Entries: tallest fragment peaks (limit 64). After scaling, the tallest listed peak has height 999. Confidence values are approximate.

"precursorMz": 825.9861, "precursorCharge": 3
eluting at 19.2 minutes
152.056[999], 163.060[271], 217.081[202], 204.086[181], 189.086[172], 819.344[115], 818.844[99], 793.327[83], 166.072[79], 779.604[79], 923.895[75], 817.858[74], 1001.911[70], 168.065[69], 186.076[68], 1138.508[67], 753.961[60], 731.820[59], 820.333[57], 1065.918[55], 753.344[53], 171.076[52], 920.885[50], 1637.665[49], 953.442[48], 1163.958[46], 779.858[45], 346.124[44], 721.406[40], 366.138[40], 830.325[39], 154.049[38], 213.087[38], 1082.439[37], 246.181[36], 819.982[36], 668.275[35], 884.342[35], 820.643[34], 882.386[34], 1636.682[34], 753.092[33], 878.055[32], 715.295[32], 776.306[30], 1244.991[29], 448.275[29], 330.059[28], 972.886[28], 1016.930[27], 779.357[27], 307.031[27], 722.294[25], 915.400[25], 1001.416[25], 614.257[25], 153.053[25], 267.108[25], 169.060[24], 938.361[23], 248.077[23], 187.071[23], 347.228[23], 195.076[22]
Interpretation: SEEGET[+79.9663]EEDDQDSSHSSVTTVK (low) / SEEGETEEDDQDS[+79.9663]SHSSVTTVK (very low) / SEEGETEEDDQDSS[+79.9663]HSSVTTVK (very low)
These differ only in where the modification sits.
Precursor neutral mass: 2474.936 Da
Identified fragments under the best match:
152.056[999] = none, 163.060[271] = none, 217.081[202] = b2, 204.086[181] = none, 189.086[172] = a2, 819.344[115] = none, 818.844[99] = none, 793.327[83] = precursor-H3PO4^3, 166.072[79] = none, 779.604[79] = none, 923.895[75] = y17-H3PO4^2, 817.858[74] = y15^2, 1001.911[70] = none, 168.065[69] = none, 186.076[68] = none, 1138.508[67] = none, 753.961[60] = y20^3, 731.820[59] = none, 820.333[57] = none, 1065.918[55] = y19^2, 753.344[53] = y14^2, 171.076[52] = none, 920.885[50] = none, 1637.665[49] = none, 953.442[48] = none, 1163.958[46] = none, 779.858[45] = none, 346.124[44] = b3, 721.406[40] = y7, 366.138[40] = none, 830.325[39] = none, 154.049[38] = none, 213.087[38] = none, 1082.439[37] = none, 246.181[36] = y2, 819.982[36] = precursor-H2O^3, 668.275[35] = none, 884.342[35] = none, 820.643[34] = none, 882.386[34] = y16^2, 1636.682[34] = none, 753.092[33] = none, 878.055[32] = none, 715.295[32] = none, 776.306[30] = none, 1244.991[29] = none, 448.275[29] = y4, 330.059[28] = none, 972.886[28] = y17^2, 1016.930[27] = y19-H3PO4^2, 779.357[27] = none, 307.031[27] = none, 722.294[25] = none, 915.400[25] = none, 1001.416[25] = none, 614.257[25] = none, 153.053[25] = none, 267.108[25] = none, 169.060[24] = none, 938.361[23] = none, 248.077[23] = none, 187.071[23] = none, 347.228[23] = y3, 195.076[22] = none

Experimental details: Tissue samples come in paired C and N pieces from nine donors (G2–G10), possibly cancer and adjacent normal tissue. Plasma and RB samples were processed in triplicate with additional pretreatment variants (SMSC, RPR). Proteins were subjected to digestion with trypsin. MS2 fragmentation method: HCD.